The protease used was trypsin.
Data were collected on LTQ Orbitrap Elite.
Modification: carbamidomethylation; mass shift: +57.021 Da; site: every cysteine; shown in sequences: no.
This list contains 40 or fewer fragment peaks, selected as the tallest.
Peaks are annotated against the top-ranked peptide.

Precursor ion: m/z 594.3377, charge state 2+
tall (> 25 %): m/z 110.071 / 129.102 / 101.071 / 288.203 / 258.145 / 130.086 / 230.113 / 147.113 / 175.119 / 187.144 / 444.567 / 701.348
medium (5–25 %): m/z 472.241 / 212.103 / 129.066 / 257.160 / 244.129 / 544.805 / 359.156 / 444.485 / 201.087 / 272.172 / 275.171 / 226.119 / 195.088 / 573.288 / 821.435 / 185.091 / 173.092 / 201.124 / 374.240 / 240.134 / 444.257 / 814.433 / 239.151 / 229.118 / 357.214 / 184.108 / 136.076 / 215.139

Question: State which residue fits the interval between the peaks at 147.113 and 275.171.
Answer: Between the peaks lies a gap of 128.058, matching glutamine (Q), for which the residue mass is 128.059.

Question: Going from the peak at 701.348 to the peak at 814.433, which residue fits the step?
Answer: The separation is 113.085, consistent with leucine or isoleucine (L/I) at residue mass 113.084.

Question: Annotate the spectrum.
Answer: y1-H2O = 129.10 | a2 = 101.07 | y2-NH3 = 258.15 | y1-NH3 = 130.09 | b3 = 230.11 | y1 = 147.11 | b7 = 701.35 | int LDKD = 472.24 | b3-H2O = 212.10 | b2 = 129.07 | y2-H2O = 257.16 | int DKD = 359.16 | y2 = 275.17 | y3 = 374.24 | b8 = 814.43 | y3-NH3 = 357.21

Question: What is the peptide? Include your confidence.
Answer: GATLDKDIVQK, probability 0.99

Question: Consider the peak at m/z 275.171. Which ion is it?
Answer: That's y2 at m/z 275.171, in other words the last 2 residues (QK), charge 1+.

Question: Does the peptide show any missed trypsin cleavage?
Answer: 1 left uncut: after K6.

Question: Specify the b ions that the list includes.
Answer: b2, b3, b7 and b8.

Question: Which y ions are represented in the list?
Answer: y1, y2 and y3.